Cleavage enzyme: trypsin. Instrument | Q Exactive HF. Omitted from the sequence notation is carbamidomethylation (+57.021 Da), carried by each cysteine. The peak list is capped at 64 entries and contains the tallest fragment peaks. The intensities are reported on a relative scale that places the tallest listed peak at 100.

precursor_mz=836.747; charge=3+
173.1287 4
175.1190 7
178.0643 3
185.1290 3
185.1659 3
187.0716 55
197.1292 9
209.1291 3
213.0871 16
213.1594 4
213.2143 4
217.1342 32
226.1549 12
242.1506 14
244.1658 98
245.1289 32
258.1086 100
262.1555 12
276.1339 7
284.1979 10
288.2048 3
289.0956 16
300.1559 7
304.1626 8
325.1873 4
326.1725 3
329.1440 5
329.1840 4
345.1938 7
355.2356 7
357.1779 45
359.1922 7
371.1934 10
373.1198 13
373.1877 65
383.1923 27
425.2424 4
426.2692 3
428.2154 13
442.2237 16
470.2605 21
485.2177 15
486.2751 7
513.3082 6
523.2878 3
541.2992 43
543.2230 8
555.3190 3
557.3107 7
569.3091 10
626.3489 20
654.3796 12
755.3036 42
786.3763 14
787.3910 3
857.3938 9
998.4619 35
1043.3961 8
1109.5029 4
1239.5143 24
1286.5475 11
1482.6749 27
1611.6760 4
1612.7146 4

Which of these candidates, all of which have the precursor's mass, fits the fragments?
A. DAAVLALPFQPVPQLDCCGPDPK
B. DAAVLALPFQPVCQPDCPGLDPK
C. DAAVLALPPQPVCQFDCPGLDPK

B, namely DAAVLALPFQPVCQPDCPGLDPK. b and y ions that find a matching peak: 10 for A, 13 for B and 10 for C.

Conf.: very strong, 99%
Fragment ions:
185.13: int. LA
185.17: int. VL-CO
187.07: b(2)
197.13: int. PV
213.09: int. PD
213.16: int. VL
217.13: int. PF-CO
226.15: y(2)-H2O
242.15: int. AAV
244.17: y(2)
245.13: int. PF
258.11: b(3)
276.13: int. FQ
284.20: int. AVL
289.10: int. CQ
325.19: int. QPV
326.17: int. LDP
329.18: a(4)
355.24: int. AAVL
357.18: b(4)
359.19: y(3)
373.12: int. PDC
373.19: int. PFQ
383.19: int. PGLD
470.26: b(5)
485.22: int. QPVC
486.28: int. LPFQ
523.29: b(6)-H2O
541.30: b(6)
569.31: int. PFQPV
626.35: y(6)
654.38: b(7)
786.38: y(7)
998.46: y(9)
1109.50: y(10)-NH3
1286.55: y(11)
1482.67: y(13)